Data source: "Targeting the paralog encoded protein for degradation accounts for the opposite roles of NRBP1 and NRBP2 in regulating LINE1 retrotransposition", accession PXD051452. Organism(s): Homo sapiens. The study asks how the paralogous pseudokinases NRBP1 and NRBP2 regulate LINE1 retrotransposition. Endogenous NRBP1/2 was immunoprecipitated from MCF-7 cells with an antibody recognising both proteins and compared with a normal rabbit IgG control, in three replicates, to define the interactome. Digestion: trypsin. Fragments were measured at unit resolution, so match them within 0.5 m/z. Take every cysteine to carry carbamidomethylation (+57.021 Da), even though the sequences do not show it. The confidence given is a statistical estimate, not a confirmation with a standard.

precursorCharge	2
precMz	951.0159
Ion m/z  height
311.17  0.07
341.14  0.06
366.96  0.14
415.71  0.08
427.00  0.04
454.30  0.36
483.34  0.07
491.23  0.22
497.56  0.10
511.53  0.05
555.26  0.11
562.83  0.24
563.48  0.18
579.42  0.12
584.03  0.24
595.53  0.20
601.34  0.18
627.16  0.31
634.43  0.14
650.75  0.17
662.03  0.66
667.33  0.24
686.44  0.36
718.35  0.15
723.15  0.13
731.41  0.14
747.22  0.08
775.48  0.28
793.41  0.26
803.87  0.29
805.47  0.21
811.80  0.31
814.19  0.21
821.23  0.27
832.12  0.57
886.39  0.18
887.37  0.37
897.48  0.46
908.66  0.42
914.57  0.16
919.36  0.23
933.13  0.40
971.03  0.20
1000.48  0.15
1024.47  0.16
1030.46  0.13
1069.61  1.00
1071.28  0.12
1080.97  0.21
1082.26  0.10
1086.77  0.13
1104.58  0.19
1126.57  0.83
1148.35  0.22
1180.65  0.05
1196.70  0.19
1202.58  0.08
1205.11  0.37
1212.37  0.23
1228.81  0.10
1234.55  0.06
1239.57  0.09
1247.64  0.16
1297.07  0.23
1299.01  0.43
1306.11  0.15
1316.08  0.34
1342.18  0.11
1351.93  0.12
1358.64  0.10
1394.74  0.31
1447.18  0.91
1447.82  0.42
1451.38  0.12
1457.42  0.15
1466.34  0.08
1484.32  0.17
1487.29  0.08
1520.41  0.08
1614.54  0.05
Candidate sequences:
1. [+26.0157]-LFEM[+15.9949]VLGPAAYNVPLPK | fairly high
Modifications: an acetaldehyde adduct on the N-terminus and oxidation on M4
Calculated mass: 1900.0168 Da
Intensity explained: 26%
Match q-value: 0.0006
Residues the ladder does not order: L1-V5, P8-A9, A10-Y11, N12-V13, P14-K17
Fragment assignments:
y4	454.30
y6	667.33
y10	1069.61
y11	1126.57
y12	1239.57
b5	662.03
b6	775.48
b7	832.12
b9	1000.48
b11	1234.55
b13	1447.82
a6	747.22